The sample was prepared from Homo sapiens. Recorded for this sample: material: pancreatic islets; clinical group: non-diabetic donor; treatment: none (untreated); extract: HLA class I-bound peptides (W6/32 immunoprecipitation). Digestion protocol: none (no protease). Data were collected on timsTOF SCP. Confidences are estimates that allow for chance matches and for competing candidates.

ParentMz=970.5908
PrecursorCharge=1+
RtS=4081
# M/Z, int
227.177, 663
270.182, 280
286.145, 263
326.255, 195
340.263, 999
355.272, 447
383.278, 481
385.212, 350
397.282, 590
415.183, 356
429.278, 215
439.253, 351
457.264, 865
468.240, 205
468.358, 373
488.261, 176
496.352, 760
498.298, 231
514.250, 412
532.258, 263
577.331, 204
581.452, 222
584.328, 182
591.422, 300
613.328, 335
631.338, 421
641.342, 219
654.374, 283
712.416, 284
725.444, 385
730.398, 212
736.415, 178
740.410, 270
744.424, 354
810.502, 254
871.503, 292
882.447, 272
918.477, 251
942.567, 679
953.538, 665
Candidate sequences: {"LLLVGIDEV": 0.95}
PTMs: none | Formula: C45H79N9O14 | Mass error: +9.1 ppm | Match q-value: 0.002 | Source protein: AP-4 complex subunit beta-1 (AP4B1, Q9Y6B7) | Location: 521-529 | Organism: Homo sapiens | Neutral mass: 969.584 Da | Order taken from the database: I6-V9
Assignments:
- 227.177: b2
- 270.182: internal-LVG
- 286.145: internal-GID
- 340.263: b3
- 385.212: internal-VGID
- 415.183: internal-GIDE
- 468.358: a5
- 496.352: b5
- 514.250: y5-H2O
- 532.258: y5
- 591.422: b6-H2O
- 613.328: y6-H2O
- 631.338: y6
- 744.424: y7